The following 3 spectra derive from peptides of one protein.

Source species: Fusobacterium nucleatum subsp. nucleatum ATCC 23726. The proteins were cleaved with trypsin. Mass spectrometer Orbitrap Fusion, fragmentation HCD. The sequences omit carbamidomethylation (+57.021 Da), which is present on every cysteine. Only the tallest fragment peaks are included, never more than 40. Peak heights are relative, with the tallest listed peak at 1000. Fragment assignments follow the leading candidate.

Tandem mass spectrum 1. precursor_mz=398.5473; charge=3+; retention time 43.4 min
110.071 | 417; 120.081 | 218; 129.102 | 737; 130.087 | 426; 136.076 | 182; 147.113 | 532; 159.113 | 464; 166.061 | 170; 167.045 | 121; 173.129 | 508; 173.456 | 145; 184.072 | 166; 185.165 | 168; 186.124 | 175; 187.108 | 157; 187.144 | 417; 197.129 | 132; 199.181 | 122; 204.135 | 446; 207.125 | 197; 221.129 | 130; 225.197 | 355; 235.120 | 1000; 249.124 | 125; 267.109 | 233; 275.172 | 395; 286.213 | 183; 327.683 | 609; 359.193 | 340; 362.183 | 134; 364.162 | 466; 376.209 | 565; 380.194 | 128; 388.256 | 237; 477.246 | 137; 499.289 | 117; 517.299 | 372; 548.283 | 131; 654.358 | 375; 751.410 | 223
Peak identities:
y1: 147.113
y2: 204.135
y3: 275.172
y4: 388.256
y5: 517.299
y6: 654.358
y6²⁺: 327.683
y7: 751.410
y7²⁺: 376.209
y1-H2O: 129.102
y1-NH3: 130.087
y2-H2O: 186.124
y2-NH3: 187.108
y5-H2O: 499.289
internal PH-CO: 207.125
internal PH: 235.120
internal HE: 267.109
internal HEI-H2O: 362.183
internal PHE: 364.162
internal HEI: 380.194
internal IPHE: 477.246
internal PHEIA: 548.283
immonium H: 110.071
Peptide: NNTIPHEIAGK (prob. 0.99)

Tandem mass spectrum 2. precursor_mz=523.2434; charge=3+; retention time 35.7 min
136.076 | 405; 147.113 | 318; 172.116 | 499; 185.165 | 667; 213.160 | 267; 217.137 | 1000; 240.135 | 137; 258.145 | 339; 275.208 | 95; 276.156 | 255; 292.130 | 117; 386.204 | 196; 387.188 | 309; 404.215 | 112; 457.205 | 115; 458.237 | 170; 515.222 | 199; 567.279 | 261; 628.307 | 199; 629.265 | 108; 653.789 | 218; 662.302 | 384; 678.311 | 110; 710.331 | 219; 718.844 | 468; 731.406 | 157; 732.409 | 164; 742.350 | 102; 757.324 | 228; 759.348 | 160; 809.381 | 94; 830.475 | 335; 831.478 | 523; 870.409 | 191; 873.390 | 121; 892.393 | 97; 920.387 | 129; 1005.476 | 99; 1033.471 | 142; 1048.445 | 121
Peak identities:
y1: 147.113
y2: 276.156
y3: 404.215
y4: 567.279
y6: 809.381
y10²⁺: 662.302
y11²⁺: 718.844
b4²⁺: 258.145
b6: 759.348
b7: 873.390
y3-H2O: 386.204
y3-NH3: 387.188
y5-NH3: 678.311
y10-NH3²⁺: 653.789
y11-NH3²⁺: 710.331
a2: 217.137
internal QY: 292.130
internal NRED: 515.222
immonium Y: 136.076
Peptide: MLNREDNQYQEK (prob. 0.99)

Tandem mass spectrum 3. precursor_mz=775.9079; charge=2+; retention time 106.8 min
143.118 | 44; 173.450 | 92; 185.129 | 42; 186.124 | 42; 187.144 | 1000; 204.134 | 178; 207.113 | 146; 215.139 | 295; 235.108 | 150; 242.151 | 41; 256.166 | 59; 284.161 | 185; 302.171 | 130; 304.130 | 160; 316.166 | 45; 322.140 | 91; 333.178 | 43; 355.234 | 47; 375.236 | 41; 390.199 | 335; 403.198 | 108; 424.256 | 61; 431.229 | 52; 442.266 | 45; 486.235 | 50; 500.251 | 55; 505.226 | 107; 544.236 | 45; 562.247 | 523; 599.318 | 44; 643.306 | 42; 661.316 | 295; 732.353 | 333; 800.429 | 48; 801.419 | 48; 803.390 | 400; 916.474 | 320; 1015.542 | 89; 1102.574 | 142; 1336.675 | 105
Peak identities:
y2: 204.134
y3: 333.178
y4: 390.199
y5: 505.226
y6: 562.247
y7: 661.316
y8: 732.353
y9: 803.390
y10: 916.474
y11: 1015.542
y12: 1102.574
y14: 1336.675
b2: 215.139
b3: 302.171
y2-H2O: 186.124
y6-H2O: 544.236
y7-H2O: 643.306
b3-H2O: 284.161
b4-H2O: 431.229
a2: 187.144
internal LA: 185.129
internal SF-CO: 207.113
internal SF: 235.108
internal AAV: 242.151
internal LAA: 256.166
internal SFS-H2O: 304.130
internal SFS: 322.140
internal VLAA: 355.234
Peptide: TISFSVLAAVGDGEGK (prob. 0.99)

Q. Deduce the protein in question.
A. Small ribosomal subunit protein uS5 (rpsE, Q8RIH3).

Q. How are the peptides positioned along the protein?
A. MLNREDNQYQEK (1-12), TISFSVLAAVGDGEGK (28-43), NNTIPHEIAGK (76-86).

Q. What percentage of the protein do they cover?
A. 24% of the protein: 39 of 164 residues.